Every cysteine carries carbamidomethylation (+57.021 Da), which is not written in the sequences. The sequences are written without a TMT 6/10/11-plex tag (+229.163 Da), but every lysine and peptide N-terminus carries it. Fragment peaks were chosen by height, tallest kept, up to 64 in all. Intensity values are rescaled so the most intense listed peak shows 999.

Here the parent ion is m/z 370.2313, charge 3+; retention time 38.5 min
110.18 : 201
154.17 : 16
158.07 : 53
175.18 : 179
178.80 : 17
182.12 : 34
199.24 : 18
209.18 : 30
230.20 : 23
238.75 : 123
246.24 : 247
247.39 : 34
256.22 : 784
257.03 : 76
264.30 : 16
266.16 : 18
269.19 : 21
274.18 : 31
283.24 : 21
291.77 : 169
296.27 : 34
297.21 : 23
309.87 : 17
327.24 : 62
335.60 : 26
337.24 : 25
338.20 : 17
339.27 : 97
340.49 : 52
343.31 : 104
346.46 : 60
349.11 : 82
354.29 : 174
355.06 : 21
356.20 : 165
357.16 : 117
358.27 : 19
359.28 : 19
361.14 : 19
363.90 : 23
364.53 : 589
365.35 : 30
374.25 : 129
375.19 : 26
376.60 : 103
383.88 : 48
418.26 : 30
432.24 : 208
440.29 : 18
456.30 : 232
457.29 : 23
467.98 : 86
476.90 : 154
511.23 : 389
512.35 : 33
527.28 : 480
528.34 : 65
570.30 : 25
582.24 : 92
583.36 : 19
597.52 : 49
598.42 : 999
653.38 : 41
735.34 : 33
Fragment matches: y1+ +R 175.18, y2+ +A 246.24, y3+ +Q 374.25, y4+ +H 511.23, y4++ 256.22, y5+ +A 582.24, y5++ 291.77, y6+ +A 653.38, y6++ 327.24, y7++ +I 383.88, b1+ +L 343.31, b2+ +I 456.30, b3+ +A 527.28, b4+ +A 598.42, b5+ +H 735.34, b6++ +Q 432.24, b7++ +A 467.98, y1-NH3+ 158.07, y3-H2O+ 356.20, precursor-H2O+++ 364.53, H immonium 110.18, y3+ isotope 375.19, b2+ isotope 457.29, y4+ isotope 512.35, b3+ isotope 528.34, y5+ isotope 583.36
Sequences that fit:
  LIAAHQAR	firm
Modifications: only the fixed ones
Elemental formula: C46[13C]4H86N15[15N]O12
Calculated mass: 1107.6716 Da
Error: +0.5 ppm
Bonds covered: 7 of 7
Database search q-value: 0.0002
Protein: Methionine synthase (PAPYR_5128, A0ABQ8UIL1)
Protein positions: 908-915
Residues the ladder does not order: none

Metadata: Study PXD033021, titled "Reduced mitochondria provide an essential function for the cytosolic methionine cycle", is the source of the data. The biological material was derived from Paratrimastix pyriformis. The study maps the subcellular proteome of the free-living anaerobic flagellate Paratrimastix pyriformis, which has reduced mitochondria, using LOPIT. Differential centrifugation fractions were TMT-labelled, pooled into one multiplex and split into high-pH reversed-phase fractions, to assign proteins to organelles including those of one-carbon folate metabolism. Experimental condition: material: cells; tmt channels: differential centrifugation subcellular fractions (LOPIT). Peptides were generated by digestion with trypsin. Fragmentation was carried out by CID, with Orbitrap Fusion as the instrument. Fragment masses are of low resolution, good to about 0.5 m/z.